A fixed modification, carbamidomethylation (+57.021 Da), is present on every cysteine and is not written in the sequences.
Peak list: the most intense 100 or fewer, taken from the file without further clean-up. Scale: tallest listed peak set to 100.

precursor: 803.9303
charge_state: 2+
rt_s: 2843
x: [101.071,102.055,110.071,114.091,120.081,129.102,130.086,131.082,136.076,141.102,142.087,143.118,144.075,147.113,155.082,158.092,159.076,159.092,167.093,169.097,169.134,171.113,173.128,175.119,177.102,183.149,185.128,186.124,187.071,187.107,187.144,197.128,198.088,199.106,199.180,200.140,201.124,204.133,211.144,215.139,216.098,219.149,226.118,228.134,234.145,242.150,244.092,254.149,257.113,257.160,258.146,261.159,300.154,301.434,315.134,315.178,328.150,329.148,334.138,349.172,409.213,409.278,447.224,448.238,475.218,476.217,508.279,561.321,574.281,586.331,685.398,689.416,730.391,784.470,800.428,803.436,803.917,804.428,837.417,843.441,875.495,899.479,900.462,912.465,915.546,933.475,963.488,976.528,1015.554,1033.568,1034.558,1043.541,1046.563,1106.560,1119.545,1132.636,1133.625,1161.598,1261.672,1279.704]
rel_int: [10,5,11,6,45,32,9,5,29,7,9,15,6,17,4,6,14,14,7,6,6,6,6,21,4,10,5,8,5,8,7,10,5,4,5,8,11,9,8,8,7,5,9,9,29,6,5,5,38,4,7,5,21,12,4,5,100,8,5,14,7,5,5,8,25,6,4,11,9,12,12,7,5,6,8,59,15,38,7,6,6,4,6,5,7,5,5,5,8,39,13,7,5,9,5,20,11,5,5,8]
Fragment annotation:
mz,ion
147.113,y1
234.145,y2
349.172,y3
448.238,y4
561.321,y5
689.416,y6
875.495,y7
1033.568,y9
1132.636,y10
1279.704,y11
142.087,b1
257.113,b2
328.150,b3
475.218,b4
574.281,b5
129.102,y1-H2O
130.086,y1-NH3
1015.554,y9-H2O
508.279,y9-H2O(2+)
114.091,a1
300.154,a3
447.224,a4
131.082,int. GT-CO
159.076,int. GT
187.071,int. DA
258.146,int. VGT
334.138,int. DAF
120.081,imm(F)
159.092,imm(W)
476.217,b4 iso1
Peptide candidates:
- [Acetyl]-VDAFVGTWKLVDSK [99%]
PTMs: acetylation on the N-terminus
Formula: C75H115N17O22
Calculated mass: 1605.8403 Da
Precursor error: +3.6 ppm
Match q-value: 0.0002
Order not fixed by the main ion series: G6-T7

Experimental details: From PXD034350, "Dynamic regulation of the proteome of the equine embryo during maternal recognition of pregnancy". The analysed material came from Equus caballus. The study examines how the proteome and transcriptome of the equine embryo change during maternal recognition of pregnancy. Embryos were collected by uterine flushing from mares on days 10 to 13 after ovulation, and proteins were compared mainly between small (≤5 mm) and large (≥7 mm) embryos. Conditions of this sample: material: embryo (conceptus). The proteins underwent trypsin digestion. How were the spectra acquired? On Q Exactive HF, using HCD.